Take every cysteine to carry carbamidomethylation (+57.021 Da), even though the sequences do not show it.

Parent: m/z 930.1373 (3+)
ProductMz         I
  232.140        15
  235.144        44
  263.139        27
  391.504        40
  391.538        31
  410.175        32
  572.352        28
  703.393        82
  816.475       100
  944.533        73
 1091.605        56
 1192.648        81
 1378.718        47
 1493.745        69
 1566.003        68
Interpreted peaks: y(7)+ (816.475); y(6)+ (703.393); y(10)+ (1192.648); y(8)+ (944.533); y(13)+ (1493.745); y(9)+ (1091.605); y(12)+ (1378.718); a(2)+ (235.144); b(3)+ (410.175); y(5)+ (572.352); b(2)+ (263.139); y(2)+ (232.140)
Candidate sequences: {"YVM(ox)FHLVNFKDGETFQLMNLLGR": 0.99}
Formula: C128H194N32O34S2 | Monoisotopic mass: 2787.3877 Da | Matched intensity: 82% | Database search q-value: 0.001 | Precursor neutral mass: 2787.390 Da | Order not shown by the fragments: Y1-V2, F4-K10, G12-E13, N19-L21, G22-R23

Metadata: Sample species: Rattus norvegicus. Sample conditions: method: nanoLC-MS/MS, data-dependent acquisition, label-free. Digested with trypsin.